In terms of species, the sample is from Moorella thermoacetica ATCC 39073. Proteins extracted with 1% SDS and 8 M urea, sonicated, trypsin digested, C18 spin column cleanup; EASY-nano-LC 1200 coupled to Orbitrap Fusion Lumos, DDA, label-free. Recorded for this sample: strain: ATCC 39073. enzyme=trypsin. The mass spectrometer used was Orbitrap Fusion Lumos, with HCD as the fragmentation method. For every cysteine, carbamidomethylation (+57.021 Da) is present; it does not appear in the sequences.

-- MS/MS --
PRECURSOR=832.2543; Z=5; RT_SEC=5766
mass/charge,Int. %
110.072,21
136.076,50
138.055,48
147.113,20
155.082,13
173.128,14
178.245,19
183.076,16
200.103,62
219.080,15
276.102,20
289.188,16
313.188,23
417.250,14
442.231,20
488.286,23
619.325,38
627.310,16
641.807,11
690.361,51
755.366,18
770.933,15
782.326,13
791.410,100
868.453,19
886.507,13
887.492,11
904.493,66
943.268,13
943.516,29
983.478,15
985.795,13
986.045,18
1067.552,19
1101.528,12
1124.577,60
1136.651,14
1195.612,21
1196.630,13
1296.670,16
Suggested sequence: AM[+15.9949]GLTETEIERPIIGVVNAHNELIPGHIHLNNLVEAVK
Match confidence: 60%
Neutral mass: 4156.235 Da
Peak identities: 110.072: Imm-H, 147.113: y1, 155.082: b2-CH4SO, 219.080: b2, 276.102: b3, 417.250: y11³⁺, 770.933: y14²⁺, 886.507: y8, 904.493: b17-H2O²⁺, 1136.651: y10
Likely co-fragmented peptide: AQLEGQQLDSQTAGYLTAMAQAAK (3+, m/z 832.08): 200.103: b2, 289.188: y3, 313.188: b3, 442.231: b4, 488.286: y5, 619.325: y6, 627.310: b6, 690.361: y7, 755.366: b7, 791.410: y8, 868.453: b8, 983.478: b9, 1067.552: y10, 1124.577: y11, 1195.612: y12, 1296.670: y13